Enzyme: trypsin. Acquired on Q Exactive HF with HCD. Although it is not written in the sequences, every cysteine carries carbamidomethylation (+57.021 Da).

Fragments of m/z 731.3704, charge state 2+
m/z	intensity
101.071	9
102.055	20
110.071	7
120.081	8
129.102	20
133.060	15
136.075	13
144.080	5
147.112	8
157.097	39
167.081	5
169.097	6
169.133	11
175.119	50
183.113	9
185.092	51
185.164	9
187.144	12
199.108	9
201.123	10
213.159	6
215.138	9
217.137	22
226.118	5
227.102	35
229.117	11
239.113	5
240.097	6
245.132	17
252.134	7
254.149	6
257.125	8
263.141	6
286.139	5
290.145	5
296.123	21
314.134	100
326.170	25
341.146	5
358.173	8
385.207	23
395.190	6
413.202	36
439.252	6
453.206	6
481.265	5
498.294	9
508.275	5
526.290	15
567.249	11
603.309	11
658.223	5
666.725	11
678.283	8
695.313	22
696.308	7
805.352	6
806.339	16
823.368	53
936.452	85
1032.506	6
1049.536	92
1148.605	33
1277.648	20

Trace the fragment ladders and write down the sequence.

The precursor m/z of 731.3704 at charge 2+ translates to a neutral mass of 1460.726 Da.

y ladder, read from the C-terminal end, beginning with water plus a proton (19.018):
y1 175.119: +156.101 = R
y2 290.145: +115.026 = D
y3 453.206: +163.061 = Y
y4 567.249: +114.043 = N
y5 695.313: +128.064 = Q
y6 823.368: +128.055 = Q
y7 936.452: +113.084 = L/I
y8 1049.536: +113.084 = L/I
y9 1148.605: +99.069 = V
y10 1277.648: +129.043 = E
The gap from the last y ion to the whole peptide (MH+) is 184.09, which corresponds to maybe P + S; order not shown

Starting from a proton (1.007), the b series reads from the N-terminus:
b2 185.092: +184.085 = maybe P + S; order not shown
b3 314.134: +129.042 = E
b4 413.202: +99.068 = V
b5 526.290: +113.088 = L/I

These singly charged ions give only part of the sequence: [184.085]EVLLQQNYDR. Leu and Ile weigh the same, so both are written L.

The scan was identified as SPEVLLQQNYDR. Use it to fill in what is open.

184.085: SP, 184.085 by calculation
Total: 1460.726 Da calculated, 1460.726 Da from the precursor.

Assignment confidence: firm, 99%
Fragment assignments: 175.12 [y(1)], 290.15 [y(2)], 453.21 [y(3)], 567.25 [y(4)], 695.31 [y(5)], 823.37 [y(6)], 936.45 [y(7)], 1049.54 [y(8)], 1148.61 [y(9)], 1277.65 [y(10)], 185.09 [b(2)], 314.13 [b(3)], 413.20 [b(4)], 526.29 [b(5)], 678.28 [y(5)-17], 805.35 [y(6)-18], 806.34 [y(6)-17], 1032.51 [y(8)-17], 167.08 [b(2)-18], 296.12 [b(3)-18], 395.19 [b(4)-18], 508.28 [b(5)-18], 157.10 [a(2)], 286.14 [a(3)], 385.21 [a(4)], 498.29 [a(5)], 185.16 [internal-VL-28], 199.11 [internal-PE-28], 201.12 [internal-EV-28], 213.16 [internal-VL], 227.10 [internal-PE], 229.12 [internal-EV], 257.13 [internal-QQ], 326.17 [internal-PEV], 439.25 [internal-PEVL], 101.07 [Imm-Q], 102.06 [Imm-E], 136.08 [Imm-Y]